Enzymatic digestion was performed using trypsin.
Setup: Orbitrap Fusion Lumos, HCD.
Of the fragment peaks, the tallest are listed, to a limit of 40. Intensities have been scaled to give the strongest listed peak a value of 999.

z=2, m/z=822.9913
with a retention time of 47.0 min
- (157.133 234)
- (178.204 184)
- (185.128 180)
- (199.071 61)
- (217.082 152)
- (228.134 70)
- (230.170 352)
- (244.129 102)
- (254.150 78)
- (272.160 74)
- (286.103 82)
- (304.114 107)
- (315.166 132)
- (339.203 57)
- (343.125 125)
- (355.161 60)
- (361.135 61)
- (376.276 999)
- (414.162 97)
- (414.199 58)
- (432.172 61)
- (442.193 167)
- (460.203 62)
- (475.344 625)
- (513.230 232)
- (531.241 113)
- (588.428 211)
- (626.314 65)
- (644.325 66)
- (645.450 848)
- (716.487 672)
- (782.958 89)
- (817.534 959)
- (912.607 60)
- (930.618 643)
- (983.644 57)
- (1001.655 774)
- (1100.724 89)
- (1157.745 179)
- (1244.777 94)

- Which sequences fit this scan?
  1. AISESGVALTAGLVK(tmt) (prob. 99%)

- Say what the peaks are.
  376.276 [y(1)+], 475.344 [y(2)+], 588.428 [y(3)+], 645.450 [y(4)+], 716.487 [y(5)+], 817.534 [y(6)+], 930.618 [y(7)+], 1001.655 [y(8)+], 1100.724 [y(9)+], 1157.745 [y(10)+], 1244.777 [y(11)+], 185.128 [b(2)+], 272.160 [b(3)+], 644.325 [b(7)+], 912.607 [y(7)-H2O+], 983.644 [y(8)-H2O+], 254.150 [b(3)-H2O+], 626.314 [b(7)-H2O+], 157.133 [a(2)+], 199.071 [internal SE-H2O], 217.082 [internal SE], 228.134 [internal GVA], 244.129 [internal SGV], 286.103 [internal SES-H2O], 304.114 [internal SES], 315.166 [internal SGVA], 361.135 [internal SESG], 230.170 [cleaved tag]

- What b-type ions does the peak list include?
  b2, b3 and b7.

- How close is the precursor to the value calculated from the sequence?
  The m/z should be 822.9903 in theory, so the error is +1.2 ppm.

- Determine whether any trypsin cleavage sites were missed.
  None present.

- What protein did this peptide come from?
  Carboxylesterase 1E (Ces1e, Q64176), residues 244 to 258.